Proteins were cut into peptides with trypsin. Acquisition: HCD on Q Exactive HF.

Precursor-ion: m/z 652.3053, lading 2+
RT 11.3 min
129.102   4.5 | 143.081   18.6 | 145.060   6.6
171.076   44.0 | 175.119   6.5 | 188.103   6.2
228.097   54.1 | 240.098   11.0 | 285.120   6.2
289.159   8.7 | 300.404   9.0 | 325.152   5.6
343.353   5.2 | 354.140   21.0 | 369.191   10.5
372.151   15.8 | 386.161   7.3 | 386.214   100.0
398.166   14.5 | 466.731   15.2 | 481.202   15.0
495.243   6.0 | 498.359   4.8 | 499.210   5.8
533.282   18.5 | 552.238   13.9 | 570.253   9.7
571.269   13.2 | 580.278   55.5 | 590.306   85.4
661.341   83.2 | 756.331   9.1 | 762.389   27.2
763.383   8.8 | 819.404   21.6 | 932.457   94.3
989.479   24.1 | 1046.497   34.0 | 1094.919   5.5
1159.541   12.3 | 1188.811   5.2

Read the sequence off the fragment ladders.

In neutral form, the 2+ precursor at m/z 652.3053 has a mass of 1302.596 Da.

With water plus a proton (19.018) as the starting point, the y ladder from the C-terminus reads:
y1 175.119: +156.101 = R
y ion 289.159: +114.040 = a gap consistent with N, or G + G
y ion 386.214: +97.055 = P
y ion 533.282: +147.068 = F
y ion 590.306: +57.024 = G
y ion 661.341: +71.035 = A
y ion 762.389: +101.048 = T
y ion 819.404: +57.015 = G
y ion 932.457: +113.053 = P(+15.99)
y ion 989.479: +57.022 = G
y ion 1046.497: +57.018 = G
y ion 1159.541: +113.044 = P(+15.99)
Delta mass, final y ion to intact peptide (MH+): 144.06 = possibly G + S (order not shown)

b ladder from the N-terminus, baseline proton = 1.007:
b2 145.060: +144.053 = possibly G + S (order not shown)
b ion 372.151: +227.091 = a stretch of undetermined residues

From these steps alone: [144.053 Da]P(+15.99)GGP(+15.99)GTAGFP[114.040 Da]R.

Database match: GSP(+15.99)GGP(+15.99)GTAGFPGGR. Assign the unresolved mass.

Gap 144.053 -> GS (144.053)
Gap 114.040 -> GG (114.043)
Peptide mass: 1302.595 Da (calculated).

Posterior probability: 90%
Ion assignments: 386.214 is y4; 932.457 is y10; 590.306 is y6; 661.341 is y7; 580.278 is y13++; 228.097 is internal P(+15.99)GG; 171.076 is internal P(+15.99)G; 1046.497 is y12; 762.389 is y8; 989.479 is y11; 819.404 is y9; 354.140 is b5-H2O; 143.081 is internal P(+15.99)G-CO; 533.282 is y5; 372.151 is b5; 466.731 is y10++; 398.166 is internal P(+15.99)GGP(+15.99)G; 571.269 is y13-H2O++; 1159.541 is y13; 240.098 is b3-H2O; 369.191 is y4-NH3; 763.383 is y8 isotope; 289.159 is y3; 145.060 is b2; 175.119 is y1; 285.120 is internal GGP(+15.99)G; 495.243 is y11++; 499.210 is internal P(+15.99)GGP(+15.99)GT